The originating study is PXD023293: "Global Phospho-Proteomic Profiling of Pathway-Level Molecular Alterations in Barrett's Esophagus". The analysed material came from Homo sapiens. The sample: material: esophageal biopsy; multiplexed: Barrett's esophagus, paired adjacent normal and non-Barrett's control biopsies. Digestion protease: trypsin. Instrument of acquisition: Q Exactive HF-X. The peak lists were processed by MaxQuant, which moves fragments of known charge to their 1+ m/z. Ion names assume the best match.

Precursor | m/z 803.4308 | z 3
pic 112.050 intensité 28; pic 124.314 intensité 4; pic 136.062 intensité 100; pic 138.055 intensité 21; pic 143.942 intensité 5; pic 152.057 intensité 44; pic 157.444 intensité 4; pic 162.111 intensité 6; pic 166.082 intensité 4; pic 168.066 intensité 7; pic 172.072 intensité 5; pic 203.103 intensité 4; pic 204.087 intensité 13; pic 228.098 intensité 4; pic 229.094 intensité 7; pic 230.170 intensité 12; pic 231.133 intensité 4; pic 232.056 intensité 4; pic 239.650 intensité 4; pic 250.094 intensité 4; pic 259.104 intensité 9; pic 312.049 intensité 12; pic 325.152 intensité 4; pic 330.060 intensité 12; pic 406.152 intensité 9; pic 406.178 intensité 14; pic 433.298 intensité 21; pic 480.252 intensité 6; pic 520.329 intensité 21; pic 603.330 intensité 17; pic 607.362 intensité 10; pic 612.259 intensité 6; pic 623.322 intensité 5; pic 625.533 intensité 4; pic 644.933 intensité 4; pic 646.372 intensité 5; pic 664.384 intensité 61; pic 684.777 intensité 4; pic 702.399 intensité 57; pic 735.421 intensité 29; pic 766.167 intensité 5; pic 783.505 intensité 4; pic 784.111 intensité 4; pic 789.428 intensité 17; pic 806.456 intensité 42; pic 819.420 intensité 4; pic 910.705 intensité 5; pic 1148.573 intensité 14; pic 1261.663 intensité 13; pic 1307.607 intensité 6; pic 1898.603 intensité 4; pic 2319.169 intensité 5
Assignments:
y2: 433.298
y3: 520.329
y4: 607.362
y5: 664.384
y6: 735.421
y7: 806.456
b4: 603.330
b5: 702.399
b6: 789.428
b10: 1148.573
b11: 1261.663
y5-H2O: 646.372
internal GN: 172.072
internal NGG: 229.094
internal SGN: 259.104
intact tag: 230.170
Suggested sequence: (tmt)-QSSAVSTSGNLNGGIAAGSSGK(tmt), 99%
PTMs: a TMT 6/10/11-plex tag on the N-terminus and a TMT 6/10/11-plex tag on K22
Elemental formula: C93[13C]8H172N28[15N]2O37
Calculated monoisotopic mass: 2407.2709 Da
Share of listed intensity explained: 47%
Cleavages seen: 11 of 21
Neutral mass: 2407.271 Da
Order not shown by the fragments: Q1-A4, T7-N10, N12-I15, G21-K22